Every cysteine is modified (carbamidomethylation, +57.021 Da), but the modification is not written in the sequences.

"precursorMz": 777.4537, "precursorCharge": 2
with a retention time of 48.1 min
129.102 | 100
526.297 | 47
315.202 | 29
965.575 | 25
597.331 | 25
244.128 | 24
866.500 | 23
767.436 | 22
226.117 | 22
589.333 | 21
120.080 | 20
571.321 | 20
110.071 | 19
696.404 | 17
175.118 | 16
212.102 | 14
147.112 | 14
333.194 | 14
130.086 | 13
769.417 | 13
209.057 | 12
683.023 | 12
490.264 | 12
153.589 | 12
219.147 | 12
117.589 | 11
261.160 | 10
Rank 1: VFDKVVVAVAPNPAK
Assignment confidence: 99%
PTMs: none; Precursor mass error: -3.1 ppm; Share of listed intensity explained: 76%; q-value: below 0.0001; Protein: Phosphopantetheine adenylyltransferase (coaD, A0A0K2GC93); Residues: 27-41; Protein's organism: Nitrospira moscoviensis; Precursor neutral mass: 1552.893 Da
Interpreted peaks:
imm(F): 120.08
y1-H2O: 129.10
y1-NH3: 130.09
y1: 147.11
internal-PN: 212.10
a2: 219.15
internal-DK: 244.13
y3: 315.20
b4: 490.26
y5: 526.30
b5-H2O: 571.32
b5: 589.33
y6: 597.33
y7: 696.40
y8: 767.44
y9: 866.50
y10: 965.58

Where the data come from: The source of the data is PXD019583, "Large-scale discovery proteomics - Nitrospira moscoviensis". Origin (species): Nitrospira moscoviensis. Sample conditions: run type: fraction series; strain: M-1; genome: NZ_CP011801.1; material: cells; medium: NOB mineral salts medium with nitrite; setting: membrane bioreactor, steady state; extract: soluble protein fraction, high pH reversed-phase fractionated; fraction: high pH fraction 6. Cleavage enzyme: trypsin. The experiment used Q Exactive as its mass spectrometer.